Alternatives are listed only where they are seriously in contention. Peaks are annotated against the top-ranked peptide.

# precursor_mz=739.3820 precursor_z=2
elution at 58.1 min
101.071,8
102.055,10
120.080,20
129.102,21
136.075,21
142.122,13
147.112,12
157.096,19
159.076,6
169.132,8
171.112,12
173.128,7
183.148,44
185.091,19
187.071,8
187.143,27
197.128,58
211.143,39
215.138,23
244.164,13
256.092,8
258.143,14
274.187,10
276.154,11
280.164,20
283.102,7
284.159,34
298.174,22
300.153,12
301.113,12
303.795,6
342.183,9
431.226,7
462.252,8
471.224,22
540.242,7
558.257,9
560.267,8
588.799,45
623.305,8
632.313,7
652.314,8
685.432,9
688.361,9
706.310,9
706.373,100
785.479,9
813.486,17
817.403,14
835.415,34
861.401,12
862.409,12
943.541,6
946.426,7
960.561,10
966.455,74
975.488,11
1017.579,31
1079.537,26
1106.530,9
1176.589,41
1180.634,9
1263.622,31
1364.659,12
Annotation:
| m/z | ion |
|---|---|
| 147.112 | y1 +K |
| 276.154 | y2 +E |
| 462.252 | y4 +SV |
| 706.373 | y6 +PF |
| 835.415 | y7 +E |
| 966.455 | y8 +M |
| 1079.537 | y9 +L |
| 1176.589 | y10 +P |
| 588.799 | y10²⁺ |
| 1263.622 | y11 +S |
| 632.313 | y11²⁺ |
| 1364.659 | y12 +T |
| 215.138 | b2 +IT |
| 129.102 | y1-H2O |
| 258.143 | y2-H2O |
| 688.361 | y6-H2O |
| 817.403 | y7-H2O |
| 623.305 | y11-H2O²⁺ |
| 197.128 | b2-H2O |
| 284.159 | b3-H2O |
| 187.143 | a2 |
| 157.096 | internal-SP-CO |
| 183.148 | internal-PL-CO |
| 185.091 | internal-SP |
| 211.143 | internal-PL |
| 280.164 | internal-SPL-H2O |
| 298.174 | internal-SPL |
| 342.183 | internal-PLM |
| 431.226 | internal-PFSV |
| 471.224 | internal-PLME |
| 560.267 | internal-PFSVE |
| 102.055 | imm(E) |
| 120.080 | imm(F) |
Putative peptide: ITSPLMEPFSVEK
Match confidence: 99%
Alternatives: none in contention
Formula: C67H108N14O21S
Calculated monoisotopic mass: 1476.7534 Da
Precursor mass error: -2.7 ppm
Intensity explained: 72%
Bond coverage: 10 of 12
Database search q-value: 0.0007
Protein: Proteasome subunit alpha type (LOC116305451, A0A6P8IZM9)
Location: 54-66
Residues whose order the peaks leave open: P8-F9, S10-V11

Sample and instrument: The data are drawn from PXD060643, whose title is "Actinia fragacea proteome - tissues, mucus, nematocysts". The sample originates from Actinia fragacea. Digestion of the proteins employed trypsin. Data acquired on Q Exactive HF.